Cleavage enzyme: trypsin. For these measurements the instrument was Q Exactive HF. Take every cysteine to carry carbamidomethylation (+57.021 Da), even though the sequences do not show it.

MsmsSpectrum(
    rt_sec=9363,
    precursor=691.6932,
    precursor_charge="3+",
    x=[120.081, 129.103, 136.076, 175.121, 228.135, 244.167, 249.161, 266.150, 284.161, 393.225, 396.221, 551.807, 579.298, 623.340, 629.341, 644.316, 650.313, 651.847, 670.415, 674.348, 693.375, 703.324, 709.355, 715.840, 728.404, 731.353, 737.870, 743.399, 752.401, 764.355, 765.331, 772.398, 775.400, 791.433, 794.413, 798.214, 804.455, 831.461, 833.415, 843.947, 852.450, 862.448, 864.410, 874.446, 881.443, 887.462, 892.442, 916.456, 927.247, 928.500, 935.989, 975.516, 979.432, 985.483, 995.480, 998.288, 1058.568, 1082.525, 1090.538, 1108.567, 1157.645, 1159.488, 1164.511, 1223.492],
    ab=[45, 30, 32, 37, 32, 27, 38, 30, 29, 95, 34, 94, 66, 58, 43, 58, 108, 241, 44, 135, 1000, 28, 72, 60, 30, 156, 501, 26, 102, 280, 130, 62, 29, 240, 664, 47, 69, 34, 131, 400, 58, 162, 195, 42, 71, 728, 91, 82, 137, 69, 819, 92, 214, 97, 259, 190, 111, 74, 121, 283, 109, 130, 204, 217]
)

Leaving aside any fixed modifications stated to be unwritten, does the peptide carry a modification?
No.

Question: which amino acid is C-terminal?
Arginine (R).

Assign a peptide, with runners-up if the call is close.
TTPSVLGDAELRPEVDFAR
Assignment confidence: near certain
Other possibilities: none

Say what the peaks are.
120.081,imm F
175.121,y1
266.150,internal PSV-H2O
284.161,internal PSV
393.225,y3
551.807,y9(2+)
651.847,y11(2+)
709.355,y12(2+)
737.870,y13(2+)
794.413,y14(2+)
833.415,y7
843.947,y15(2+)
887.462,y16(2+)
935.989,y17(2+)

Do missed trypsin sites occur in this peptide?
No missed sites.

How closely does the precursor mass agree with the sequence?
theoretical_mz=691.6919; error=+1.9 ppm.